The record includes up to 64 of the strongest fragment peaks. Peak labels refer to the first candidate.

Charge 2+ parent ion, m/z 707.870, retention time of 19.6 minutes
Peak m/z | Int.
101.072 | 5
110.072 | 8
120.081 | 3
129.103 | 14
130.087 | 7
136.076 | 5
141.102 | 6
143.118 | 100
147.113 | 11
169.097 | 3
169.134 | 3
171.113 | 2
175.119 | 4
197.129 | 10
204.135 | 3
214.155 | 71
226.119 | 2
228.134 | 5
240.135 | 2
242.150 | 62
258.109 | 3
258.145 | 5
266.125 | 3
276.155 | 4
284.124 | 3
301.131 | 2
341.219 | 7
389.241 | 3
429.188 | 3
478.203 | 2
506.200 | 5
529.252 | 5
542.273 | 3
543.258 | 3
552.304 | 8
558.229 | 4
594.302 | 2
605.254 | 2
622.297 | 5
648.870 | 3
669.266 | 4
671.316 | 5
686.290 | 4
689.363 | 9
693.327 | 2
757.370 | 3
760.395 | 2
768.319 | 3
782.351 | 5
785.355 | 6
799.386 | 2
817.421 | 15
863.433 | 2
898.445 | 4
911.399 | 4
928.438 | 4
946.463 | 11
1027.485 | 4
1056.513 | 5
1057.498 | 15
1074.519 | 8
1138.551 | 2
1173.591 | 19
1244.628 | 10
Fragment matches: {"y1": 147.113, "y2": 276.155, "y3": 389.241, "y4": 552.304, "y5": 689.363, "y6": 760.395, "y7": 817.421, "y8": 946.463, "y9": 1074.519, "y10": 1173.591, "y11": 1244.628, "b1": 171.113, "b2": 242.150, "b3": 341.219, "b8": 863.433, "y1-H2O": 129.103, "y1-NH3": 130.087, "y2-H2O": 258.145, "y9-H2O": 1056.513, "y9-NH3": 1057.498, "y9-NH3++": 529.252, "a1": 143.118, "a2": 214.155, "int. VQ": 228.134, "int. QE": 258.109, "int. GAH": 266.125, "int. HY": 301.131, "int. GAHY": 429.188, "int. HYLE": 543.258, "imm Q": 101.072, "imm H": 110.072, "imm Y": 136.076}
Best match: (cam)-LAVQEGAHYLEK, probability 85%
PTMs: carbamidomethylation on the N-terminus
Formula: C63H99N17O20
Theoretical neutral mass: 1413.7252 Da
Bond coverage: 11 of 11
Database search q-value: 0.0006
Precursor neutral mass: 1413.725 Da
Residues the ladder does not order: none

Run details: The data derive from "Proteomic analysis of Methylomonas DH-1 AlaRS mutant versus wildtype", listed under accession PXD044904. Organism: Methylomonas sp. Conditions of this sample: strain: DH-1; material: cells; medium: nitrate mineral salts medium with 20% methane. Proteins were cut into peptides with trypsin. Instrument: Q Exactive Plus (fragmentation by HCD).